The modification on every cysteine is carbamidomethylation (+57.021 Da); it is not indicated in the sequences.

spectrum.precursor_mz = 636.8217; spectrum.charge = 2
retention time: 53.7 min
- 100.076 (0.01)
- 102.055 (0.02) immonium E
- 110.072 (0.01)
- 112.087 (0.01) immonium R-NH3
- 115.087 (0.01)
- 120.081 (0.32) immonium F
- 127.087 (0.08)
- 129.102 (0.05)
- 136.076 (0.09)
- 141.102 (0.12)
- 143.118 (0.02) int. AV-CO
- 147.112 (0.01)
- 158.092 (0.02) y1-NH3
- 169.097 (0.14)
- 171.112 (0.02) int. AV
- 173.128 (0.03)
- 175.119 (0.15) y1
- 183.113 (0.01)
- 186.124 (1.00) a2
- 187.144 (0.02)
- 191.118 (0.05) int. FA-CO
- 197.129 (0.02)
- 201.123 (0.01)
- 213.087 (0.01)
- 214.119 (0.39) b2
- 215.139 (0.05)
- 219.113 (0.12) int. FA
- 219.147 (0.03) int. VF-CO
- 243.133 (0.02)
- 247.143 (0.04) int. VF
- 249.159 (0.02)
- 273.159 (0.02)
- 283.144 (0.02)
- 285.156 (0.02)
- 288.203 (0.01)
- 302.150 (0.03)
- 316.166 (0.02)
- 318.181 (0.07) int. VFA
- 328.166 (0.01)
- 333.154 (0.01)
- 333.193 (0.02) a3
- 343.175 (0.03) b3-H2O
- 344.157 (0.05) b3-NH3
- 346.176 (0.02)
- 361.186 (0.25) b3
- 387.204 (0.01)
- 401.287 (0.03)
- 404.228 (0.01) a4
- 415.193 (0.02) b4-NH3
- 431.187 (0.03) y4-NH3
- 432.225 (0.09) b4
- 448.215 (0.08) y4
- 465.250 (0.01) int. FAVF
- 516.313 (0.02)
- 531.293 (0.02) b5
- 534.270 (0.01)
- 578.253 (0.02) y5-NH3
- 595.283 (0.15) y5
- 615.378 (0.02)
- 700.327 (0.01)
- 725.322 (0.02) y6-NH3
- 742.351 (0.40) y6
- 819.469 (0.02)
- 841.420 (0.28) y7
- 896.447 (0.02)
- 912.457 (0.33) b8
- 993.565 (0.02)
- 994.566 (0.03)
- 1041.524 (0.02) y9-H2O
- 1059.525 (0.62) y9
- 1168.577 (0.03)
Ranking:
1. NVFAVFFSGER, 0.99
Mods: none
Molecular formula: C60H85N15O16
Precursor mass error: -0.8 ppm
Explained intensity: 81%
Bonds covered: 8 of 10

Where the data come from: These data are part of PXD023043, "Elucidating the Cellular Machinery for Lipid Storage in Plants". Species of origin: Nicotiana benthamiana. Recorded for this sample: material: leaf GFP affinity capture eluate; extract: GFP-Trap pull-down, in-gel trypsin digest. Peptides were generated by digestion with trypsin. The data come from Q Exactive.